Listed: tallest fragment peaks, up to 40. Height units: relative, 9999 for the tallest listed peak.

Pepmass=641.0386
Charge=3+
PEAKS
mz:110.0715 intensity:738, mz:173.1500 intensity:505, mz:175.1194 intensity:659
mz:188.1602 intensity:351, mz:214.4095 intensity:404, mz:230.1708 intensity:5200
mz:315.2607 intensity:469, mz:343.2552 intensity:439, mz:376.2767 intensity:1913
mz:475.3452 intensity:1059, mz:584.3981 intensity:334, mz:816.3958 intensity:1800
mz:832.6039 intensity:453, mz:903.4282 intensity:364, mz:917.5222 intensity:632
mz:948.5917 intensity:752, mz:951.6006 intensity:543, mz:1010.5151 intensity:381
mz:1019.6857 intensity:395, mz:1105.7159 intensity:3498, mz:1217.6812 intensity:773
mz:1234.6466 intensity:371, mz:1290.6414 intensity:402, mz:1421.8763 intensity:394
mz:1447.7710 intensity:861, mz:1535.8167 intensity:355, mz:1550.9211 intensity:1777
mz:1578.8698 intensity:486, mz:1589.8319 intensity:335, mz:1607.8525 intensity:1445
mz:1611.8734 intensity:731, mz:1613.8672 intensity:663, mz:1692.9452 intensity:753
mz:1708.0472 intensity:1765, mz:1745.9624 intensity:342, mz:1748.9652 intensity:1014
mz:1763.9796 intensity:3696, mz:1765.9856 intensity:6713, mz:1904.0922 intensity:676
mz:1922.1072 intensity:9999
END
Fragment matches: y1 376.2767, y2 475.3452, y3 832.6039, y5 1105.7159, b5 816.3958, b6 903.4282, intact tag 230.1708
Peptide call: [Acetyl]-GDEK[TMT6plex]DSWK[TMT6plex]VK[TMT6plex]
Probability correct: 99%
Mods: acetylation on the N-terminus, a TMT 6/10/11-plex tag on K4, a TMT 6/10/11-plex tag on K8 and a TMT 6/10/11-plex tag on K10
Formula: C78[13C]12H144N17[15N]3O25
Calculated monoisotopic mass: 1920.0925 Da
Mass error: +0.8 ppm
Intensity explained: 26%
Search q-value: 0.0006

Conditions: The sample originates from Homo sapiens. Conditions of this sample: strain: iPSC line with NKX2-1 GFP and SFTPC tdTomato reporters; material: iPSC-derived alveolar epithelial type 2 cells; genotype: doxycycline-inducible KRAS G12D in AAVS1; extract: whole proteome; tmt mix: doxycycline vs vehicle. The proteins were cleaved with trypsin. Instrument used: Q Exactive HF-X. Fragments with a clear isotope pattern were recalculated as singly charged ions.